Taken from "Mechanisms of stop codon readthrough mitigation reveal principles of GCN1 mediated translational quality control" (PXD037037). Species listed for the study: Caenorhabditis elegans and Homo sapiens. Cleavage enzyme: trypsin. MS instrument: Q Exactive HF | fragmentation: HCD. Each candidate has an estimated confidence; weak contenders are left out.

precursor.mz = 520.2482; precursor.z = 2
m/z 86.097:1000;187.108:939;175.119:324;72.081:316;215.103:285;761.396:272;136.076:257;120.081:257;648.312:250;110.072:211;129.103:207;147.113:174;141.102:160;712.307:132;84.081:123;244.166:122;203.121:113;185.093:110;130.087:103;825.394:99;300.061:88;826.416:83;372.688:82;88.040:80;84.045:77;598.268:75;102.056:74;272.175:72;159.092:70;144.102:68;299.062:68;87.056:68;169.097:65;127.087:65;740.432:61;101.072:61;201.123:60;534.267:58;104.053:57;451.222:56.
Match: DVLNM(+15.99)FER
Match confidence: 99%
Modifications: oxidation on M5 | Molecular formula: C44H70N12O15S | Precursor mass error: +1.4 ppm | Explained intensity: 64% | Bonds covered: 4 of 7 | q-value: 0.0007 | Protein: Rab GDP dissociation inhibitor (gdi-1, Q2V4S2) | Protein's organism: Caenorhabditis elegans | Residues whose order the peaks leave open: D1-V2, M5-E7
Matched peaks: 86.097 is immonium L/I, 187.108 is a2, 175.119 is y1, 72.081 is immonium V, 215.103 is b2, 761.396 is y6-CH4SO, 120.081 is immonium F, 648.312 is y5-CH4SO, 712.307 is y5, 825.394 is y6, 88.040 is a1, 84.045 is immonium E-H2O, 598.268 is y4, 102.056 is immonium E, 87.056 is immonium N, 534.267 is y4-CH4SO, 104.053 is immonium M